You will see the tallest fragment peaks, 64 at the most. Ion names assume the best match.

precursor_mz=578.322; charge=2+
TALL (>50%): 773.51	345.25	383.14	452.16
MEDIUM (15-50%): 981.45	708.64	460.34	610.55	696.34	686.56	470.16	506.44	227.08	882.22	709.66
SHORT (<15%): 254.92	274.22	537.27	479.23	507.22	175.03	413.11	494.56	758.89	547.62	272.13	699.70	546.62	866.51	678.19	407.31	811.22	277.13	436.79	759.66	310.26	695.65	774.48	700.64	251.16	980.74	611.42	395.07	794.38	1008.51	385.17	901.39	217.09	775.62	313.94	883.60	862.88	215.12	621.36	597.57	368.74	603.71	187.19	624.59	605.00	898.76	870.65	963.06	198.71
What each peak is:
* 175.03 = y1 +R
* 274.22 = y2 +V
* 460.34 = y4 +AD
* 686.56 = y6 +LI
* 227.08 = b2 +(+42.01)-AL
* 470.16 = b4 +QD
* 696.34 = b6 +LI
* 981.45 = b9 +ADV
* 452.16 = b4-18
Likeliest peptide: (+42.01)-ALQDLIADVR, 75% or (+42.01)-ALQDLIDAVR, 15%
The peaks leave doubt about the order of one residue pair.
Observed mass: 1154.629 Da

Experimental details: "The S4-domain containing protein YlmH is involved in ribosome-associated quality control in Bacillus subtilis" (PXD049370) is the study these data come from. Source species: Bacillus subtilis subsp. subtilis str. 168. Sample details: strain: 168; material: cells; medium: LB; extract: anti-FLAG affinity pull-down, in-gel tryptic digest. Protease used: trypsin. The instrument used was Q Exactive Plus. Fragment tolerance: 0.5 m/z.